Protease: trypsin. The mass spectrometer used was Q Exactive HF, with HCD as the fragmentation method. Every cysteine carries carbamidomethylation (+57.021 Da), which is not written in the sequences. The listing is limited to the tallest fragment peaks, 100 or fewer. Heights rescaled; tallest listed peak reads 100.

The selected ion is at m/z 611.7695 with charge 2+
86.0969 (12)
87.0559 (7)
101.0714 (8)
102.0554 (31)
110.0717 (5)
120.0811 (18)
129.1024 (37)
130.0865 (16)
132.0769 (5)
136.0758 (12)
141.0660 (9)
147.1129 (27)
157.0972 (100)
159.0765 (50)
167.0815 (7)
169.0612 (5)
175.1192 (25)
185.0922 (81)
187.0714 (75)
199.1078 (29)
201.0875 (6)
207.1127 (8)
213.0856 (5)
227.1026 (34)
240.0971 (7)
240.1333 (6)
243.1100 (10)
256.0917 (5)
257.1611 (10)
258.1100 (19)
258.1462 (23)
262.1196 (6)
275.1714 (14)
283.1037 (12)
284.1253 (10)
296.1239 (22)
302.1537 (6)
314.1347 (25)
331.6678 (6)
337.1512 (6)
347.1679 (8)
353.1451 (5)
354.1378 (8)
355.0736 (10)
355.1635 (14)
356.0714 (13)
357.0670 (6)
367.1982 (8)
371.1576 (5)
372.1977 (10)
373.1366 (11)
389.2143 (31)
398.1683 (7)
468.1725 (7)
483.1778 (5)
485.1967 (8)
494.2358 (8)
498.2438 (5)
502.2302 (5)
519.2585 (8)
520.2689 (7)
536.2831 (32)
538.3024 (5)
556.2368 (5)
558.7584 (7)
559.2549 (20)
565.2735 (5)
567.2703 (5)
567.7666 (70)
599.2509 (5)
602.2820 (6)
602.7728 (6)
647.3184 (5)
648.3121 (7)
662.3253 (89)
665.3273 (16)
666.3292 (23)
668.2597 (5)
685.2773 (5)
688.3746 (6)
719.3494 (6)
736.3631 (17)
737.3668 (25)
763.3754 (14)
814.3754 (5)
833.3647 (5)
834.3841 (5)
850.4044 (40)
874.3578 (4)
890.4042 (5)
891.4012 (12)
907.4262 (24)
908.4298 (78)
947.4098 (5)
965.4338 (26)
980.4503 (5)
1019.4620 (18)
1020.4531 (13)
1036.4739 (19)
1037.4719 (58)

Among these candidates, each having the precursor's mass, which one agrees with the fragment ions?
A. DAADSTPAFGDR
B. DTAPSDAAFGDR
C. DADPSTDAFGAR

Choice A, DAADSTPAFGDR. In terms of matched b and y ions, the counts are 13 for A, 4 for B and 4 for C.

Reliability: near certain, 99%
Identified fragments: 662.33 -> y6 | 187.07 -> b2 | 159.08 -> a2 | 850.40 -> y8 | 965.43 -> y9 | 175.12 -> y1 | 1036.47 -> y10 | 258.11 -> b3 | 120.08 -> imm(F) | 763.38 -> y7 | 373.14 -> b4 | 347.17 -> y3 | 494.24 -> y4 | 240.10 -> b3-H2O | 331.67 -> y6++ | 169.06 -> b2-H2O | 565.27 -> y5